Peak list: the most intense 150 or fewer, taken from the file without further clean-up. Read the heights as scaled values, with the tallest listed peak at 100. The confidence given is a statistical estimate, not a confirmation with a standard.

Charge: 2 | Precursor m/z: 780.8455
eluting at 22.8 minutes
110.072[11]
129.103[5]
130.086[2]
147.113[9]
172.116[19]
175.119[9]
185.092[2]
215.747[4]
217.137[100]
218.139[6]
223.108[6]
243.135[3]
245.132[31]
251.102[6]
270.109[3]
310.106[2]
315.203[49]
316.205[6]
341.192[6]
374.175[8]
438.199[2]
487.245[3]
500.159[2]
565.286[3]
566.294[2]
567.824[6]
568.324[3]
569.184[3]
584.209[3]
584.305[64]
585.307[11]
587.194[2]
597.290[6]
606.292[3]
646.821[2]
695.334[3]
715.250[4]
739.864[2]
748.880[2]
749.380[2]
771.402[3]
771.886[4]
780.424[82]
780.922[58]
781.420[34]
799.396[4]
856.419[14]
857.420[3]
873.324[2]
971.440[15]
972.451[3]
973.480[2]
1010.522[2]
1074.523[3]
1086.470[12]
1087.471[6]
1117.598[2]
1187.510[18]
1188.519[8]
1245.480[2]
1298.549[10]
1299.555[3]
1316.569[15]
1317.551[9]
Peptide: MIETDN[+0.9840]GSQPGDPAK
Probability correct: 0.99
Not ruled out: none
PTMs: deamidation on N6
Elemental formula: C63H101N17O27S
From protein: Short-chain oxidoreductase (FRAAL4427, Q0RHF9)
Position in protein: 202-216
Interpreted peaks:
ion	m/z
y1	147.11
y3	315.20
y5	487.25
y6	584.31
y8	799.40
y9	856.42
y10	971.44
y11	1086.47
y12	1187.51
y13	1316.57
b2	245.13
b3	374.18
y1-H2O	129.10
y1-NH3	130.09
y7-NH3	695.33
y13-H2O	1298.55
a2	217.14
int(IE)	243.14
int(PGD)	270.11
int(PGDPA)	438.20
a2 iso1	218.14
y3 iso1	316.21
y6 iso1	585.31
y9 iso1	857.42
y10 iso1	972.45
y11 iso1	1087.47
y12 iso1	1188.52
y13-H2O iso1	1299.56

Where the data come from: The sample comes from Frankia alni ACN14a. Recorded for this sample: strain: ACN14a. Enzymatic digestion was performed using trypsin. Instrument: Q Exactive.